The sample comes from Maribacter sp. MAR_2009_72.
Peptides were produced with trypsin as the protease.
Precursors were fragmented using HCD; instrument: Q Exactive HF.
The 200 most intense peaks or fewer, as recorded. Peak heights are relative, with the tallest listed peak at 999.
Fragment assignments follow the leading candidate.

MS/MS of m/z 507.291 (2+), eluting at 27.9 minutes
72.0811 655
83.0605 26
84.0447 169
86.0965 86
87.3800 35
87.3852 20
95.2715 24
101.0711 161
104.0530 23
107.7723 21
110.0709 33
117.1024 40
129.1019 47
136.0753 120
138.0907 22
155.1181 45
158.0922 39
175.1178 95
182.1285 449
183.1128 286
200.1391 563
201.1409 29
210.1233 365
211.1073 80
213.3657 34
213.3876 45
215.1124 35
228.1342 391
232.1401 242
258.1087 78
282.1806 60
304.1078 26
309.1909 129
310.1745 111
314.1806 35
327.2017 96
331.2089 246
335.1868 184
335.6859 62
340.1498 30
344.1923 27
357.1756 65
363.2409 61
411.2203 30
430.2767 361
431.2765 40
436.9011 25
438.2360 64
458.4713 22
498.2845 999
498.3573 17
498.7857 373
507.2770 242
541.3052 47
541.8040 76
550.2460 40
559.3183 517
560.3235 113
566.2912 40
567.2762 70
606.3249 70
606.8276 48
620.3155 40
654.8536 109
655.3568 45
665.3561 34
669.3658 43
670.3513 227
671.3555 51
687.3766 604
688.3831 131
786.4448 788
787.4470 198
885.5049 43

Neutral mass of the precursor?
A neutral mass of 1012.567 Da follows from (m/z − 1.00728) × 2.

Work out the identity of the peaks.
y1 +R: 175.12
y2 +G: 232.14
y3 +V: 331.21
y4 +V: 430.28
y5 +E: 559.32
y6 +Q: 687.38
y6^2+: 344.19
y7 +V: 786.44
y8 +V: 885.50
b2 +QV: 228.13
b3 +V: 327.20
y1-17: 158.09
y2-17: 215.11
y3-17: 314.18
y5-18: 541.31
y6-18: 669.37
y6-17: 670.35
y6-18^2+: 335.19
b2-18: 210.12
b2-17: 211.11
b3-18: 309.19
b3-17: 310.17
b4-17: 438.24
b5-18: 566.29
b5-17: 567.28
b6-18: 665.36
a1: 101.07
a2: 200.14
p-18^2+: 498.28
QE internal: 258.11
VQE internal: 357.18
Imm-V: 72.08
Imm-E-18: 84.04
a2 isotope: 201.14
y6-18^2+ isotope: 335.69
y4 isotope: 431.28
p-18^2+ isotope: 498.79
y5 isotope: 560.32
y6-17 isotope: 671.36
y6 isotope: 688.38
y7 isotope: 787.45

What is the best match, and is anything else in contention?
{"QVVQEVVGR": 0.99}

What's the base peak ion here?
What appears at m/z 498.2845 is p-18^2+, namely the whole peptide after loss of water.